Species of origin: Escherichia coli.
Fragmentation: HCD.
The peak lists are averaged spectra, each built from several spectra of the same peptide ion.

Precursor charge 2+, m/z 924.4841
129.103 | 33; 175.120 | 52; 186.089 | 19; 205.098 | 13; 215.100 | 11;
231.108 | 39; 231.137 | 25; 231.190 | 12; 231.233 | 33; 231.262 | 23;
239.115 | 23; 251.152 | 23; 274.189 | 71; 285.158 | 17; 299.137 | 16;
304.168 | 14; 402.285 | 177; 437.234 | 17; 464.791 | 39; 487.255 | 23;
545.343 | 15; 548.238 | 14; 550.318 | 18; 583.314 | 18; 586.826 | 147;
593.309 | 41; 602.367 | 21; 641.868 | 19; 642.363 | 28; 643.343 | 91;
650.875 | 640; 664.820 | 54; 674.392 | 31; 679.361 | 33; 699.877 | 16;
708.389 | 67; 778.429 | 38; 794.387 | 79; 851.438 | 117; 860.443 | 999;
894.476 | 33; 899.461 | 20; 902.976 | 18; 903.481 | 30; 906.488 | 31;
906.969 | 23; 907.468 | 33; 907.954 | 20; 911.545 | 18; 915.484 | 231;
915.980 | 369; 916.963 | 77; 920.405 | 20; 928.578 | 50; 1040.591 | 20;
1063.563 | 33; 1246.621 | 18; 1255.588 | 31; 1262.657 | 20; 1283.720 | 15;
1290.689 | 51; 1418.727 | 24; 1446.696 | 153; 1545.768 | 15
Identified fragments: 402.285 = y3, 602.367 = y5, 928.578 = y8, 464.791 = y8^2, 650.875 = y12^2, 708.389 = y13^2, 205.098 = b2, 304.168 = b3, 548.238 = b5, 920.405 = b9, 1246.621 = b12, 1446.696 = b14, 1545.768 = b15, 851.438 = b16^2, 129.103 = y1-18, 911.545 = y8-17, 1040.591 = y9-17, 1283.720 = y12-17, 641.868 = y12-18^2, 642.363 = y12-17^2, 699.877 = y13-17^2, 915.484 = p-18^2, 915.980 = p-17^2
Plausible peptides: {"FGVEDGSVEGLRAEVRK": "99%"}
Formula: C79H130N24O27 | Protein: Trigger factor (tig, P0A850)